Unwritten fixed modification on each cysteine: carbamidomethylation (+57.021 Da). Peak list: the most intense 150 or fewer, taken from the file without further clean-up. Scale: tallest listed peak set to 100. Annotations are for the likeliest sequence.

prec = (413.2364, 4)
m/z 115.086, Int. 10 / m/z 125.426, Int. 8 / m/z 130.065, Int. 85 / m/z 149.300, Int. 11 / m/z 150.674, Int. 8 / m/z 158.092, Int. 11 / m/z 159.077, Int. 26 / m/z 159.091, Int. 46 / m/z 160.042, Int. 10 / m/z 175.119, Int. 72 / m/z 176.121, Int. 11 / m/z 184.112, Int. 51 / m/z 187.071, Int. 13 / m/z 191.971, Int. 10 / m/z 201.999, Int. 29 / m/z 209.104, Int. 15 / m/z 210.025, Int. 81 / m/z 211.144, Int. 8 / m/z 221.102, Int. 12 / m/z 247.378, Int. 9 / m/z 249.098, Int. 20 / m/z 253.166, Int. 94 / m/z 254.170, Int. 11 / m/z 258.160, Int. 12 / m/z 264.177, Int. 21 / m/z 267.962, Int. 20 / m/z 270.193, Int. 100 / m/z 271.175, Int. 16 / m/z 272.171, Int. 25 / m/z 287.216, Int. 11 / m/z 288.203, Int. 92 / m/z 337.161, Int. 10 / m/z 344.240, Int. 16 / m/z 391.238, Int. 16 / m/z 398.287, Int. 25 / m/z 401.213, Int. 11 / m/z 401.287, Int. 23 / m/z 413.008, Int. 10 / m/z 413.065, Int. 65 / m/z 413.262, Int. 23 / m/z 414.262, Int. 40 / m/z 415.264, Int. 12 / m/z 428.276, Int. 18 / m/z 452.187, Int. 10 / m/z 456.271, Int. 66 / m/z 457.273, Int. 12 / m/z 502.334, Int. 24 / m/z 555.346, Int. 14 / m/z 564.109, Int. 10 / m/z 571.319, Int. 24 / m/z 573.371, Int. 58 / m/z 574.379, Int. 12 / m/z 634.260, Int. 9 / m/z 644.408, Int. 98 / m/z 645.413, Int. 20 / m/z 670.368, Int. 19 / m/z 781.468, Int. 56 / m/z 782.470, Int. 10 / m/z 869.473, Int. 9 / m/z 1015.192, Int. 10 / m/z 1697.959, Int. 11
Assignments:
m/z 270.193: b(2)
m/z 644.408: y(6)
m/z 253.166: b(2)-NH3
m/z 288.203: y(2)
m/z 175.119: y(1)
m/z 456.271: b(3)
m/z 573.371: y(5)
m/z 781.468: y(7)
m/z 159.091: imm. W
m/z 159.077: int. DA-CO
m/z 502.334: y(4)
m/z 401.287: y(3)
m/z 645.413: y(6) isotope
m/z 670.368: b(5)
m/z 428.276: a(3)
m/z 271.175: y(2)-NH3
m/z 391.238: y(7)^2+
m/z 209.104: int. HA
m/z 555.346: b(4)
m/z 187.071: int. DA
m/z 457.273: b(3) isotope
m/z 574.379: y(5) isotope
m/z 254.170: b(2)-NH3 isotope
m/z 158.092: y(1)-NH3
m/z 176.121: y(1) isotope
m/z 337.161: int. AQH
m/z 782.470: y(7) isotope
m/z 452.187: int. DAQH
m/z 869.473: b(7)
Best candidate: LRWVDAQHAATILR
Estimated probability: 99%
Mods: none
Precursor mass error: +0.2 ppm
Bond coverage: 11 of 13
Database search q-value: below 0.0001
Measured neutral mass: 1648.916 Da

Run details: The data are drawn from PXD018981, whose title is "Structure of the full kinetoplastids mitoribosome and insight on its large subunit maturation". Species in the dataset: Leishmania tarentolae and Trypanosoma cruzi cruzi. Proteins were cut into peptides with trypsin. The peptides were measured on Q Exactive.